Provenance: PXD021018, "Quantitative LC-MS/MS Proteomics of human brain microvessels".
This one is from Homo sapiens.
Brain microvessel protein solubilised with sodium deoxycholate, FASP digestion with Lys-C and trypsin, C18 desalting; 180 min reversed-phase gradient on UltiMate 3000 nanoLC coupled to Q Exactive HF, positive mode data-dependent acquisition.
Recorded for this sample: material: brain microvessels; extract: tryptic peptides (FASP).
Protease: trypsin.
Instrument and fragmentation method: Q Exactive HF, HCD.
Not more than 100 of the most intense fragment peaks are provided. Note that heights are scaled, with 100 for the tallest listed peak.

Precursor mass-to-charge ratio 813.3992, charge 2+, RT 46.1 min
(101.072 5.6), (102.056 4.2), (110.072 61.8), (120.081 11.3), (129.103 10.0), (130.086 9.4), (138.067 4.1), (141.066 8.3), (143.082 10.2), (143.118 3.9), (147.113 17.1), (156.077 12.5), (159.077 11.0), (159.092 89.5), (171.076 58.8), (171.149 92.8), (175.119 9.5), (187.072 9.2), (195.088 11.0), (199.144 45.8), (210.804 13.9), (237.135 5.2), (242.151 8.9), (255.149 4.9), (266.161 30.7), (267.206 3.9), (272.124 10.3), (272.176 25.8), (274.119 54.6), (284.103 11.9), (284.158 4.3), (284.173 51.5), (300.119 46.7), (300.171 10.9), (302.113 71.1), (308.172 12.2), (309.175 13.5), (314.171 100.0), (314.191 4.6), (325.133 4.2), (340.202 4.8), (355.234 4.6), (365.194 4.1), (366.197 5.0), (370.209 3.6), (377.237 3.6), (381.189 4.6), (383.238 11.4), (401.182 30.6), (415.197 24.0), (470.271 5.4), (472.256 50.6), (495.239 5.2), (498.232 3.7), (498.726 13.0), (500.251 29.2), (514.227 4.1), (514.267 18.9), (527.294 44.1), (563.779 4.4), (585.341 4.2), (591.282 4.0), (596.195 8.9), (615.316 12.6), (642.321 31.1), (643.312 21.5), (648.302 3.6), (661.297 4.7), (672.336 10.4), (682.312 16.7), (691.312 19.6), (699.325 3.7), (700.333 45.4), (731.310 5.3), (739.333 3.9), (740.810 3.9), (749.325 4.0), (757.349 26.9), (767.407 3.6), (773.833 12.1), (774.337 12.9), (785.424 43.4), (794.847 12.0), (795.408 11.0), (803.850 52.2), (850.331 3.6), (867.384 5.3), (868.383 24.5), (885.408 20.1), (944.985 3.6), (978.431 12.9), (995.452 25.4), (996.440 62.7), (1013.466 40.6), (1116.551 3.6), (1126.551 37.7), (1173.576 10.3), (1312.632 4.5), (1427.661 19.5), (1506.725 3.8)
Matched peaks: 147.113 (y1 +K), 284.173 (y2 +H), 383.238 (y3 +V), 470.271 (y4 +S), 527.294 (y5 +G), 642.321 (y6 +D), 757.349 (y7 +D), 885.408 (y8 +Q), 1013.466 (y9 +Q), 1126.551 (y10 +I), 563.779 (y10++), 1312.632 (y11 +W), 1427.661 (y12 +D), 199.144 (b2 +VV), 314.171 (b3 +D), 500.251 (b4 +W), 129.103 (y1-H2O), 130.086 (y1-NH3), 266.161 (y2-H2O), 739.333 (y7-H2O), 868.383 (y8-NH3), 995.452 (y9-H2O), 996.440 (y9-NH3), 498.232 (y9-H2O++), 498.726 (y9-NH3++), 648.302 (y11-NH3++), 171.149 (a2), 472.256 (a4), 237.135 (internal VH), 242.151 (internal IQ), 272.176 (internal WI-CO), 274.119 (internal DW-CO), 300.171 (internal WI), 302.113 (internal DW), 370.209 (internal IQQ), 381.189 (internal GSVH), 401.182 (internal VDW), 415.197 (internal DWI), 514.267 (internal VDWI), 101.072 (imm Q), 110.072 (imm H), 159.092 (imm W)
Leading candidate: VVDWIQQDDGSVHK
Assignment confidence: 0.99
Calculated monoisotopic mass: 1624.7845 Da
Precursor error: -0.4 ppm
Organism: Homo sapiens
Order taken from the database: none